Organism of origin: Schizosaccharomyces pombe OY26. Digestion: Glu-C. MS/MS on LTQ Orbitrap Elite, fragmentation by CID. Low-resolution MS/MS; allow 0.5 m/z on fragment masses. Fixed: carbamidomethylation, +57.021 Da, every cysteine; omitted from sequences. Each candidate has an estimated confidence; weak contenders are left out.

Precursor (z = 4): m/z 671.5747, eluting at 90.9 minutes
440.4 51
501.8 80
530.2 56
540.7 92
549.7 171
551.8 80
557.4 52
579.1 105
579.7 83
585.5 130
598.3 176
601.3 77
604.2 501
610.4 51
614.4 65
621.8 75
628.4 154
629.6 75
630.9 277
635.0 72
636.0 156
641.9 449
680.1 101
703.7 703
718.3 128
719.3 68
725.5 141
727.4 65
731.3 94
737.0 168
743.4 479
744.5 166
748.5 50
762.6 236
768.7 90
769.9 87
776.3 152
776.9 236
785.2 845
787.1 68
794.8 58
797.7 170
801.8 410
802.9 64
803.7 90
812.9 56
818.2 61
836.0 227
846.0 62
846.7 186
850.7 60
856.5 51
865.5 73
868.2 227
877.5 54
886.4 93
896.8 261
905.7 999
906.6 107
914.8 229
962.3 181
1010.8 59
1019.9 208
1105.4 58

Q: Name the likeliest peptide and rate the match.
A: {"(ac)-SKSIGIDLGTTYSCVGHFSNNRVE": "firm"}

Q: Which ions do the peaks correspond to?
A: 718.3 -> y6+, 865.5 -> y7+, 501.8 -> y8++, 530.2 -> y9++, 703.7 -> y12++, 785.2 -> y13++, 914.8 -> y16++, 628.4 -> b6+, 743.4 -> b7+, 856.5 -> b8+, 812.9 -> b15++, 614.4 -> y5-NH3+, 629.6 -> b6+ M+1, 719.3 -> y6+ M+1, 744.5 -> b7+ M+1

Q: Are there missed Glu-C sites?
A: No, none.

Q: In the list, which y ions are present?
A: y6, y7, y8, y9, y12, y13 and y16.

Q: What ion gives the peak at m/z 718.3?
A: m/z 718.3: y6+, the last 6 residues (SNNRVE), charge 1+.